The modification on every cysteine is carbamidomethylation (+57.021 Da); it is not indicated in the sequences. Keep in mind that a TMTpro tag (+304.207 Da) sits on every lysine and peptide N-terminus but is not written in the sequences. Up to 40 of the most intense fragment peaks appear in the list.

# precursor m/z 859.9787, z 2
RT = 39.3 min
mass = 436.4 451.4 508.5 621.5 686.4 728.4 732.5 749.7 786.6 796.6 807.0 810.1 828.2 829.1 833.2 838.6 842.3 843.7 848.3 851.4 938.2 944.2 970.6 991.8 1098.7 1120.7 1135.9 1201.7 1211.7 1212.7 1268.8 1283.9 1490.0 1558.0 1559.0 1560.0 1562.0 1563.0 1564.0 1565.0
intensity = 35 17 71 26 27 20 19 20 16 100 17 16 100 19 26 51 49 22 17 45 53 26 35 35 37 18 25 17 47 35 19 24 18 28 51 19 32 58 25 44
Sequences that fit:
1. MYENQQLGK (confident, 99%)
Calculated mass: 1717.9318 Da
Precursor error: +6.4 ppm
Bonds covered: 7 of 8
Source protein: Unconventional myosin-IXb (MYO9B, Q13459)
Location: 202-210
Protein's organism: Homo sapiens
Fragment annotation:
ion	m/z
b1	436.4
y1	451.4
y2	508.5
y3	621.5
b3	728.4
y4	749.7
p-H2O^2	851.4
b5	970.6
y6	991.8
b6	1098.7
y7	1120.7
b7	1211.7
b7 M+1	1212.7
b8	1268.8
y8	1283.9

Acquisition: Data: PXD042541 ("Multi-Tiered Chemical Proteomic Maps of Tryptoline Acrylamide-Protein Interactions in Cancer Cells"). The specimen is from Homo sapiens. Digestion protease: trypsin. How were the ions fragmented? By CID. Fragments were measured at unit resolution, so match them within 0.5 m/z.